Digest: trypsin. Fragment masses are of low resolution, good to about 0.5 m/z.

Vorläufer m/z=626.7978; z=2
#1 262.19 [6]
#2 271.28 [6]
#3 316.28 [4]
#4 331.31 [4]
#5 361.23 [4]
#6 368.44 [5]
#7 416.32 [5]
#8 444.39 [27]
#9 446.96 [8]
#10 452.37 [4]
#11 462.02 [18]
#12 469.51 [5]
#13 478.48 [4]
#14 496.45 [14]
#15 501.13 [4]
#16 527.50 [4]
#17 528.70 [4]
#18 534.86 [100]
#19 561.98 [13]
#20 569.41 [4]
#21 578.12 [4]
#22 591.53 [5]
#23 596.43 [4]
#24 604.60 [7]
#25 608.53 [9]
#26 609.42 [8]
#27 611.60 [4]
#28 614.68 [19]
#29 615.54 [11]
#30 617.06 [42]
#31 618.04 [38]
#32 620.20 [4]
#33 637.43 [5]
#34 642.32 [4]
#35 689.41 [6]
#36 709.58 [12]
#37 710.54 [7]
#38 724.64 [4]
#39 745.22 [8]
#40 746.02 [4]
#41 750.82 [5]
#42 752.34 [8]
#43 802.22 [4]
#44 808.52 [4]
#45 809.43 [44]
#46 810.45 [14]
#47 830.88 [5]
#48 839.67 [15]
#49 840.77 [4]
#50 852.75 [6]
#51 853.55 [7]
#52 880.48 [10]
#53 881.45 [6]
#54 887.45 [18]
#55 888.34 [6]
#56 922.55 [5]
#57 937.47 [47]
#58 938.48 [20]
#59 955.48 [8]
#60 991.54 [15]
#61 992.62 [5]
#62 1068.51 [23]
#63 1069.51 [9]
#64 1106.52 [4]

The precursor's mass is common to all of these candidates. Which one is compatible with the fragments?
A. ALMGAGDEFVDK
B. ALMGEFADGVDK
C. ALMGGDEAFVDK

Answer: A

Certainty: firm, 99%
Interpreted peaks:
534.86  y10++
937.47  y9
809.43  y7
444.39  b5
1068.51  y10
938.48  y9 isotope
991.54  b10
810.45  y7 isotope
880.48  y8
1069.51  y10 isotope
752.34  y6
262.19  y2
881.45  y8 isotope
992.62  b10 isotope
416.32  a5
637.43  y5
361.23  y3
1106.52  b11
316.28  b3